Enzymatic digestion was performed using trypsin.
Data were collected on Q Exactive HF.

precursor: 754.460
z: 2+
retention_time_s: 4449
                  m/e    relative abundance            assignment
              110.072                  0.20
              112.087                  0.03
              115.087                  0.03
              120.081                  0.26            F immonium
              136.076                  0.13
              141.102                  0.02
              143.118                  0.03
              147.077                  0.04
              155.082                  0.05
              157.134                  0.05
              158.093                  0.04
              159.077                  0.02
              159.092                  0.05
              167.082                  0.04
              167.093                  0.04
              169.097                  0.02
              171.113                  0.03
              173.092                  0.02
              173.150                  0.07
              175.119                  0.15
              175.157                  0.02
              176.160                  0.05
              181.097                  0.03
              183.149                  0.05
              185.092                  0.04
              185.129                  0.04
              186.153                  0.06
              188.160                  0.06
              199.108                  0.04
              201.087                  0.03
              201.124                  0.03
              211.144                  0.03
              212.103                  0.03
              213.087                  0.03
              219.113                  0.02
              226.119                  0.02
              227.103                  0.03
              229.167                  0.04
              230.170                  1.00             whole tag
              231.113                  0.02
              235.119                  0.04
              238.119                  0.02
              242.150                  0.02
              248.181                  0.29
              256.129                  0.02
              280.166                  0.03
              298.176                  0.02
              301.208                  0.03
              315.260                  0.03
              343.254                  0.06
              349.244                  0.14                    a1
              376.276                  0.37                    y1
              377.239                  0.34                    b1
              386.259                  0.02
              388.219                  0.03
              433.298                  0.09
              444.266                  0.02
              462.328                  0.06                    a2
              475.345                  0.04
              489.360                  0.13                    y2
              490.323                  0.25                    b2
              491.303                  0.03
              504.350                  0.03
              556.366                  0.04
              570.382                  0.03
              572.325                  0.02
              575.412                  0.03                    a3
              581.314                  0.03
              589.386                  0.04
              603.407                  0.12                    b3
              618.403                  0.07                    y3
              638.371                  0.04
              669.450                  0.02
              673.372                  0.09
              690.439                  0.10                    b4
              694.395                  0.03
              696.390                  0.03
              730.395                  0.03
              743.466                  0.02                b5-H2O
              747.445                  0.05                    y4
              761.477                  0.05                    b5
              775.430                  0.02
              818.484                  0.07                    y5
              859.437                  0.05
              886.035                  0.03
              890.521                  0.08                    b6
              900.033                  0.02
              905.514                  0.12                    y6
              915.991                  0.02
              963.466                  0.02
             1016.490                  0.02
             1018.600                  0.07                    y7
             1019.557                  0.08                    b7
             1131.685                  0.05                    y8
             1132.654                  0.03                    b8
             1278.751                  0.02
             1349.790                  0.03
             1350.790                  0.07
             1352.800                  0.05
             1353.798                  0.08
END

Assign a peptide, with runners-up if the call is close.
  (tmt)-FLLSAEELK(tmt) - secure

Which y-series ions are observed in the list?
y1, y2, y3, y4, y5, y6, y7 and y8.